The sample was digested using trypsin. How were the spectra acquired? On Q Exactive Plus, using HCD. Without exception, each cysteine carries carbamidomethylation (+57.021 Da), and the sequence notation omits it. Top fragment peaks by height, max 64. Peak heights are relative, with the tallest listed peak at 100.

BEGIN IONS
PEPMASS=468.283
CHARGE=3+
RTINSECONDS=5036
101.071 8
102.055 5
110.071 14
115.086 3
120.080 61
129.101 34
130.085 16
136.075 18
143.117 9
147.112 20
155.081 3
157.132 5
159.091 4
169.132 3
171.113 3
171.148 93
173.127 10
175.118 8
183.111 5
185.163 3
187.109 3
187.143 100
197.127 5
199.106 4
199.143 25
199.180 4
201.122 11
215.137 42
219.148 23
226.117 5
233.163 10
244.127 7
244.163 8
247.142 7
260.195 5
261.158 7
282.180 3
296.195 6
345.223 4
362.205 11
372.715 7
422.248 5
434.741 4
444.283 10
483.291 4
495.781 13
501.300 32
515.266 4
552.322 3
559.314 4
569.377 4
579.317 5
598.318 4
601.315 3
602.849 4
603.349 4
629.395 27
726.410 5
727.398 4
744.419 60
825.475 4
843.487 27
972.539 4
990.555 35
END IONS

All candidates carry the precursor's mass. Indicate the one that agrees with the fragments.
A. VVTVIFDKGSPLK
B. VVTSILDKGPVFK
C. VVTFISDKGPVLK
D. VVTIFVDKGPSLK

It's D: VVTIFVDKGPSLK.

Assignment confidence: 99%
Matched peaks:
m/z 120.080: imm F
m/z 129.101: y1-H2O
m/z 130.085: y1-NH3
m/z 147.112: y1
m/z 155.081: internal GP
m/z 171.148: a2
m/z 173.127: internal VT-CO
m/z 183.111: internal VT-H2O
m/z 187.143: internal TI-CO
m/z 197.127: internal TI-H2O
m/z 199.143: b2
m/z 201.122: internal VT
m/z 215.137: internal TI
m/z 219.148: internal FV-CO
m/z 233.163: internal IF-CO
m/z 244.127: internal DK
m/z 247.142: internal FV
m/z 260.195: y2
m/z 261.158: internal IF
m/z 282.180: b3-H2O
m/z 362.205: internal TIF
m/z 372.715: y7++
m/z 422.248: y8++
m/z 444.283: y4
m/z 483.291: y5-H2O
m/z 495.781: y9++
m/z 501.300: y5
m/z 552.322: y10++
m/z 602.849: y11++
m/z 603.349: y11++ isotope
m/z 629.395: y6
m/z 726.410: y7-H2O
m/z 727.398: y7-NH3
m/z 744.419: y7
m/z 825.475: y8-H2O
m/z 843.487: y8
m/z 972.539: y9-H2O
m/z 990.555: y9